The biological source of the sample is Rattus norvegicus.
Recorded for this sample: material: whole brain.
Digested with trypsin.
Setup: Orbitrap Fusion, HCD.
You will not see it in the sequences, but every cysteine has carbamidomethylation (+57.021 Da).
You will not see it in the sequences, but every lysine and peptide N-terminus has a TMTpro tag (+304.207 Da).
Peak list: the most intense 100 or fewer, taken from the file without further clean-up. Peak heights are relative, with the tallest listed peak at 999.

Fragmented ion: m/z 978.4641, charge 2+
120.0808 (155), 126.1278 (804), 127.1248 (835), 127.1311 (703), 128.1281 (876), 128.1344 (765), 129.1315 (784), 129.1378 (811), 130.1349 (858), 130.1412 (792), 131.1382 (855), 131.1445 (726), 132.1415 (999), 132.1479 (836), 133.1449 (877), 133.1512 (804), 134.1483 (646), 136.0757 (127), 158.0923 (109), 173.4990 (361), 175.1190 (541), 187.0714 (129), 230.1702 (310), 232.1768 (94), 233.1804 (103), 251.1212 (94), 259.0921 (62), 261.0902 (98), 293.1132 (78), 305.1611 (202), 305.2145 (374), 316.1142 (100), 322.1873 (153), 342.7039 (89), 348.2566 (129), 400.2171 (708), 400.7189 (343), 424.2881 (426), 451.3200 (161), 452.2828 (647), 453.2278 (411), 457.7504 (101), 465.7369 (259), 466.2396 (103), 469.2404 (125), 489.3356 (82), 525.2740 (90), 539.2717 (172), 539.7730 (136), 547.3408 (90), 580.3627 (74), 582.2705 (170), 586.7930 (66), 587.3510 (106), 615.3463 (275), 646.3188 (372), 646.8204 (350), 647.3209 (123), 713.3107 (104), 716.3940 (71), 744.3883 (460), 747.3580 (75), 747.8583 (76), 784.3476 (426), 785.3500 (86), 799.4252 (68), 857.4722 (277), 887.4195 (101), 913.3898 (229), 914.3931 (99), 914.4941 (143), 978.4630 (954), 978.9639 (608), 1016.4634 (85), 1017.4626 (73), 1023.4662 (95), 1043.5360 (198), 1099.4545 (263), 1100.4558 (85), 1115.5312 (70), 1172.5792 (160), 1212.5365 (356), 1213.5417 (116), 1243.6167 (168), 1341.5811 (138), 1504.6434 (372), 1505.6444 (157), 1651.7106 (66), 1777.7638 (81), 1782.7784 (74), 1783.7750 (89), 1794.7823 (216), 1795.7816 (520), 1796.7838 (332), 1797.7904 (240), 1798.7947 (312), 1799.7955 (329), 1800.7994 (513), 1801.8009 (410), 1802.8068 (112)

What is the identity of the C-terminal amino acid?
Arginine, symbol R.

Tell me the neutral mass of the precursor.
By the relation M = (m/z − 1.00728) × 2, M is 1954.914 Da.

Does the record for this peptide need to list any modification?
No reportable modification.

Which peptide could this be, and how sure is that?
- FYELGEEAMEMFR (very strong, 99%)

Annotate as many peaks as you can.
- imm F, 120.0808
- reporter ion, 126.1278
- reporter ion, 127.1248
- reporter ion, 127.1311
- reporter ion, 128.1281
- reporter ion, 128.1344
- reporter ion, 129.1315
- reporter ion, 129.1378
- reporter ion, 130.1349
- reporter ion, 130.1412
- reporter ion, 131.1382
- reporter ion, 131.1445
- reporter ion, 132.1415
- reporter ion, 132.1479
- reporter ion, 133.1449
- reporter ion, 133.1512
- reporter ion, 134.1483
- imm Y, 136.0757
- y1-NH3, 158.0923
- y1, 175.1190
- GE internal, 187.0714
- EE internal, 259.0921
- ME internal, 261.0902
- YE internal, 293.1132
- y2-NH3, 305.1611
- cleaved tag, 305.2145
- GEE internal, 316.1142
- y2, 322.1873
- a1, 424.2881
- b1, 452.2828
- y3, 453.2278
- y4, 582.2705
- a2, 587.3510
- b2, 615.3463
- y5, 713.3107
- a3, 716.3940
- b3, 744.3883
- y6, 784.3476
- y6 isotope, 785.3500
- b4, 857.4722
- y7, 913.3898
- y7 isotope, 914.3931
- b5, 914.4941
- p 2+, 978.4630
- p 2+ isotope, 978.9639
- b6, 1043.5360
- y9, 1099.4545
- y9 isotope, 1100.4558
- b7, 1172.5792
- y10, 1212.5365
- y10 isotope, 1213.5417
- b8, 1243.6167
- y11, 1341.5811
- y12, 1504.6434
- y12 isotope, 1505.6444

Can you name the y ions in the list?
y1, y2, y3, y4, y5, y6, y7, y9, y10, y11 and y12.

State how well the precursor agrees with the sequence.
From the calculated m/z, 978.4638, an error of +0.4 ppm follows.